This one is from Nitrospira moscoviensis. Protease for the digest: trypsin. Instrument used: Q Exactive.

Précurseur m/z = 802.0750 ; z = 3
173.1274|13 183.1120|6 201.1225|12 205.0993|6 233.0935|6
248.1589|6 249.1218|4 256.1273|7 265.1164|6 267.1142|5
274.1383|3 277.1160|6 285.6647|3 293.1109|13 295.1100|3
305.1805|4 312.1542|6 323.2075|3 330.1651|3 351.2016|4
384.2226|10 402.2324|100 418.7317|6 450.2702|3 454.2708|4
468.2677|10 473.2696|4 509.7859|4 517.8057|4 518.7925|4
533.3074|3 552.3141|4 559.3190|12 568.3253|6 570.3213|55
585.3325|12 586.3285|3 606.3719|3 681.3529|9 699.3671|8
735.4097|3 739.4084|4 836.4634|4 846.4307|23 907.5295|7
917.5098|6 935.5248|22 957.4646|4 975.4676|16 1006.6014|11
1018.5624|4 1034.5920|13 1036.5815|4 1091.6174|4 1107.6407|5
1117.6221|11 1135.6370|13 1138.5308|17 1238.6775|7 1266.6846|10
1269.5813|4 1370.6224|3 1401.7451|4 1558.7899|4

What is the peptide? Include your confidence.
  VTEVRPGPVVTMYEFEPAPGTK - 99%

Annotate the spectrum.
a2 = 173.1274; b2-H2O = 183.1120; b2 = 201.1225; int. TM-CO = 205.0993; int. TM = 233.0935; y2 = 248.1589; int. EF-CO = 249.1218; int. PGT = 256.1273; int. YE-CO = 265.1164; int. MY-CO = 267.1142; int. EF = 277.1160; y6^2 = 285.6647; int. YE = 293.1109; int. MY = 295.1100; y3 = 305.1805; b3-H2O = 312.1542; b3 = 330.1651; int. PGPV = 351.2016; y4-H2O = 384.2226; y4 = 402.2324; b8^2 = 418.7317; int. PGPVV = 450.2702; b9^2 = 468.2677; y5 = 473.2696; b10^2 = 517.8057; y6-H2O = 552.3141; b11-H2O^2 = 559.3190; b11^2 = 568.3253; y6 = 570.3213; b5 = 585.3325; y7-H2O = 681.3529; y7 = 699.3671; b7 = 739.4084; b8 = 836.4634; y8 = 846.4307; a9 = 907.5295; b9-H2O = 917.5098; b9 = 935.5248; y9-H2O = 957.4646; y9 = 975.4676; a10 = 1006.6014; b10 = 1034.5920; a11 = 1107.6407; b11-H2O = 1117.6221; b11 = 1135.6370; y10 = 1138.5308; b12 = 1266.6846; y11 = 1269.5813; y12 = 1370.6224; b14 = 1558.7899

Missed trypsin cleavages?
It has none.

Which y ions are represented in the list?
y2, y3, y4, y5, y6, y7, y8, y9, y10, y11 and y12.